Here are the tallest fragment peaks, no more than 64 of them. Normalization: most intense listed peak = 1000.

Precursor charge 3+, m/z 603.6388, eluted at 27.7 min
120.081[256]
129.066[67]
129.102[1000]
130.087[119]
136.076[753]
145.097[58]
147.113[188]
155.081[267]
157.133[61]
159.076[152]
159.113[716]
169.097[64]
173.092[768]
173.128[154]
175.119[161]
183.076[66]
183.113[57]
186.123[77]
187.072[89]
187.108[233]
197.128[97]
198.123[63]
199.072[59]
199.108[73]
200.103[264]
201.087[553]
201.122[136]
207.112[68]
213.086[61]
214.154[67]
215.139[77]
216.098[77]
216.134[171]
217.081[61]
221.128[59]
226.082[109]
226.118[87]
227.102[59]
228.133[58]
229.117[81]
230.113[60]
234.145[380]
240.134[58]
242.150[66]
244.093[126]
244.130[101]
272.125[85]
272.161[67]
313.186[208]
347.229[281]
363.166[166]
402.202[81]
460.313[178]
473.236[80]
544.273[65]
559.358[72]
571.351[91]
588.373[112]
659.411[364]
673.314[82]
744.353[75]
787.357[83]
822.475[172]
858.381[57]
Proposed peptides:
* AEASKDAANEYAQILSK (confidence 0.99)
PTMs: none; Elemental formula: C77H125N21O29; Precursor mass error: -0.4 ppm; Explained intensity: 67%; Backbone bonds with an ion: 12 of 16; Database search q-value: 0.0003; Precursor neutral mass: 1807.895 Da; Order not fixed by the main ion series: A1-E2, S4-K5, D6-A7, N9-E10
Ions assigned:
mz,ion
129.102,y_1-H2O
130.087,y_1-NH3
136.076,imm Y
147.113,y_1
159.076,int AS
173.092,a_2
173.128,int LS-CO
183.076,b_2-H2O
183.113,int LS-H2O
187.072,int DA
200.103,int AQ
201.087,b_2
201.122,int LS
214.154,int QI-CO
216.098,int NE-CO
216.134,y_2-H2O
226.082,int NE-H2O
234.145,y_2
242.150,int QI
244.093,int NE
244.130,b_5²⁺
272.125,b_3
313.186,int AQI
347.229,y_3
363.166,int YAQ
460.313,y_4
571.351,y_5-NH3
588.373,y_5
659.411,y_6
673.314,b_7
744.353,b_8
822.475,y_7

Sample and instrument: Sample conditions: organism: Alternaria alternata; material: resting conidia. Enzymatic digestion was performed using trypsin. Mass spectrometer used: Q Exactive.